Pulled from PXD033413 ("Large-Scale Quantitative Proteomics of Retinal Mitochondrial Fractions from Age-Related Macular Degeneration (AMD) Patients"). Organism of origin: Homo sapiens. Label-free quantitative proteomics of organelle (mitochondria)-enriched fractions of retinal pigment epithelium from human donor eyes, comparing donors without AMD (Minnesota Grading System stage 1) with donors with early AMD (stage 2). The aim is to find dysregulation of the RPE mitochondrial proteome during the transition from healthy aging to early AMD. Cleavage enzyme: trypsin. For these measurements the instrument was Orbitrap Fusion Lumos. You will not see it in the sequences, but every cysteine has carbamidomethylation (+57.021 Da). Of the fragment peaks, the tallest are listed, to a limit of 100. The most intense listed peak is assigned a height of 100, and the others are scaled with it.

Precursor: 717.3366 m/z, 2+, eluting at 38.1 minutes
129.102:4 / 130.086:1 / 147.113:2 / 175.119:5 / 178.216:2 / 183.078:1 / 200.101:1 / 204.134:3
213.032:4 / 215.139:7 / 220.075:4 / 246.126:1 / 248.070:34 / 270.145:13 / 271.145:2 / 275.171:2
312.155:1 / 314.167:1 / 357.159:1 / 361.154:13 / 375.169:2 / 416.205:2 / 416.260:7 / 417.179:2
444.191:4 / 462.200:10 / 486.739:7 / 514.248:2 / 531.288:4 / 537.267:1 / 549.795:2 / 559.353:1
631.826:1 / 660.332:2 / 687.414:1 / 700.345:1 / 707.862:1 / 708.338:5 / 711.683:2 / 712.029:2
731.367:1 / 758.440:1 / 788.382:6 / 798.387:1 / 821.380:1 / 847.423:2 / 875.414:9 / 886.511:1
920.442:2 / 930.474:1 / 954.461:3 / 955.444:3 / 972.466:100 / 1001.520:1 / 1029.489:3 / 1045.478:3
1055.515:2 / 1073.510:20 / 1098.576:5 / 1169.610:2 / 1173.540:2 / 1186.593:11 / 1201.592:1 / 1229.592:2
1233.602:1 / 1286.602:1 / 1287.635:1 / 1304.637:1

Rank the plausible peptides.
SCLTPSGAEDLQR
Assignment confidence: 99%

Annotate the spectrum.
972.466 = y9, 248.070 = b2, 1073.510 = y10, 361.154 = b3, 1186.593 = y11, 462.200 = b4, 875.414 = y8, 215.139 = internal LT, 486.739 = y9(2+), 416.260 = y3, 788.382 = y7, 175.119 = y1, 708.338 = p-18(2+), 444.191 = b4-18, 220.075 = a2, 531.288 = y4, 955.444 = y9-17, 954.461 = y9-18, 375.169 = internal CLT, 1055.515 = y10-18, 660.332 = y5, 357.159 = internal CLT-18, 537.267 = y10(2+), 731.367 = y6

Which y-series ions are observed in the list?
y1, y3, y4, y5, y6, y7, y8, y9, y10 and y11.

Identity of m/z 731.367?
m/z 731.367 is y6: the last 6 residues (AEDLQR), charge 1+.

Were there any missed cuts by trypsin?
It has none.